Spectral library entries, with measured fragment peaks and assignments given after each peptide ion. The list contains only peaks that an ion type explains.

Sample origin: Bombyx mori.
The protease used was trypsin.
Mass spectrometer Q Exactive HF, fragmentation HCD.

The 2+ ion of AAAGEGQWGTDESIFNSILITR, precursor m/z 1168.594
120.081 / 20 = immonium F
129.066 / 7 = internal AG
143.082 / 9 = b2
159.077 / 5 = internal GT
159.092 / 14 = immonium W
175.119 / 29 = y1
186.089 / 10 = internal GQ
187.072 / 12 = internal GE
214.119 / 5 = b3
244.094 / 9 = internal GEG
258.109 / 13 = internal AGE
271.142 / 6 = b4
276.168 / 38 = y2
315.130 / 7 = internal EGQ
329.146 / 6 = internal AAGE
389.252 / 24 = y3
400.184 / 10 = b5
502.336 / 35 = y4
567.253 / 8 = b7-H2O
568.239 / 6 = b7-NH3
585.264 / 18 = b7
615.420 / 9 = y5
702.453 / 15 = y6
743.347 / 5 = a8
753.333 / 6 = b8-H2O
754.324 / 5 = b8-NH3
771.344 / 21 = b8
816.497 / 23 = y7
828.365 / 5 = b9
963.566 / 49 = y8
1062.028 / 6 = y19++
1076.650 / 17 = y9
1097.550 / 9 = y20++
1159.580 / 17 = p-H2O++
1163.685 / 30 = y10
1292.726 / 31 = y11
1373.598 / 6 = b14
1407.755 / 29 = y12
1508.802 / 22 = y13
1547.810 / 11 = y14-H2O
1548.810 / 11 = y14-H2O isotope
1565.822 / 100 = y14
1751.902 / 56 = y15
1936.985 / 12 = y17
Assignment confidence: 0.99

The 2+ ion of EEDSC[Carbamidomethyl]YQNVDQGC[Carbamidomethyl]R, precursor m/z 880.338
133.043 / 16 = immonium C(cam)
136.076 / 42 = immonium Y
175.119 / 28 = y1
231.098 / 14 = a2
241.083 / 24 = b2-H2O
259.093 / 11 = b2
356.110 / 28 = b3-H2O
392.172 / 40 = y3
443.141 / 19 = b4-H2O
503.204 / 11 = y4-NH3
520.231 / 59 = y4
603.173 / 11 = b5-H2O
635.258 / 94 = y5
734.327 / 39 = y6
848.371 / 100 = y7
871.325 / 13 = p-H2O++
871.827 / 21 = p-NH3++
959.402 / 27 = y8-NH3
976.431 / 76 = y8
1107.407 / 17 = b9-H2O
1125.415 / 15 = b9
1139.493 / 73 = y9
1299.523 / 28 = y10
1386.556 / 19 = y11
1501.582 / 17 = y12
Assignment confidence: 0.99